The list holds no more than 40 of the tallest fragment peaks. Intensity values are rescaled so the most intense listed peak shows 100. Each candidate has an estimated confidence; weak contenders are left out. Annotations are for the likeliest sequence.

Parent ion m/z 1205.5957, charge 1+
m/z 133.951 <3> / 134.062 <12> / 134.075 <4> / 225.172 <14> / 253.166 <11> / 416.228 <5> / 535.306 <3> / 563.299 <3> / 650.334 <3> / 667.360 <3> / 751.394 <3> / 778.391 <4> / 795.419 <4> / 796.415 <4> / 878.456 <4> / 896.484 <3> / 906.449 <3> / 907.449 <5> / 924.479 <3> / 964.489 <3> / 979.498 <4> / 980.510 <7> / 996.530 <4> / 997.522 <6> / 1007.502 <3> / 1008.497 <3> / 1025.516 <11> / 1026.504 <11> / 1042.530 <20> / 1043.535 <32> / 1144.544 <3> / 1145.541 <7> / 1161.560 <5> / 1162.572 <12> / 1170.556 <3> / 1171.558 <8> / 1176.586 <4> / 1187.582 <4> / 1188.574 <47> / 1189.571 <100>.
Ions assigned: 563.299 b4-NH3; 650.334 b5-NH3; 667.360 b5; 778.391 b6-NH3; 795.419 b6; 796.415 b6 13C; 906.449 b7-NH3; 1007.502 b8-NH3; 1008.497 b8-NH3 13C; 1187.582 precursor-H2O; 1188.574 precursor-NH3
Sequence: RLYFSQQTY (0.90)
Backbone bonds with an ion: 2 of 8 | Protein: ATP-binding cassette sub-family D member 1 (ABCD1, P33897) | Position in protein: 172-180 | Organism: Homo sapiens | Residues the ladder does not order: R1-S5, Q7-Y9

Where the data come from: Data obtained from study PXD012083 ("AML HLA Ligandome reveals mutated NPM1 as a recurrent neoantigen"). Organism: Homo sapiens. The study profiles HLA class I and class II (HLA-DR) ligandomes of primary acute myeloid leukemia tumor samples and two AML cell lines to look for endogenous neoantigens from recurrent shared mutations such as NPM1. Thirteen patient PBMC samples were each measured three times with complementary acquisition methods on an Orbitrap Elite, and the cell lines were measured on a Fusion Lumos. Sample details: clinical group: acute myeloid leukemia; extract: HLA-bound peptides (immunoprecipitation). The peptides were not produced by a protease digestion step. Spectra were acquired by HCD fragmentation.